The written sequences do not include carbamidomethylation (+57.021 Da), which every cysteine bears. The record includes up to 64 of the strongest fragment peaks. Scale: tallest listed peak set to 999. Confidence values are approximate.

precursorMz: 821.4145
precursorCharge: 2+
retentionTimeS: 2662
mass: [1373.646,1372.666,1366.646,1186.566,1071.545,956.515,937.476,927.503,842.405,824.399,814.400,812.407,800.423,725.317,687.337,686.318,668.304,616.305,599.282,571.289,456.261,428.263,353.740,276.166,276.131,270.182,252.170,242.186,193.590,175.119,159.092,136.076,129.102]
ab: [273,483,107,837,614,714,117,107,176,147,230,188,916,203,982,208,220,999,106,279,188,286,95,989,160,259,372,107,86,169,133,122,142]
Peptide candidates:
#1 RLWDDGVIAPQDTR (confidence 90%)
PTMs: none; Precursor error: -7.7 ppm; Matched intensity: 77%; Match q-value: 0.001; Protein match: Propionyl CoA carboxylase beta subunit (lpg1827, Q5ZUH1); Position in protein: 497-510; Species: Legionella pneumophila; Termini: one end was not made by the enzyme; Residues the ladder does not order: R1-L2, G6-V7, P10-D12
Explained peaks: y1+ (175.119), y2+ (276.166), y5+ (616.305), y6+ (687.337), y7+ (800.423), y9+ (956.515), y10+ (1071.545), y11+ (1186.566), y12+ (1372.666), b4+ (571.289), b5+ (686.318), b7+ (842.405), y5-NH3+ (599.282), b5-H2O+ (668.304), b7-H2O+ (824.399), b8-H2O+ (937.476), prec-H2O++ (812.407), internal-GVI (270.182), W immonium (159.092)

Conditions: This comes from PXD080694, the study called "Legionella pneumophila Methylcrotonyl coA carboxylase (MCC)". Species in the dataset: Legionella pneumophila subsp. pneumophila and Legionella pneumophila subsp. pneumophila str. Philadelphia 1. Conditions of this sample: strain: Philadelphia 1 (ATCC 33152); extract: StrepXT affinity purification, SDS-PAGE gel band. The protease used was trypsin. Instrument for these spectra: Orbitrap Exploris 240.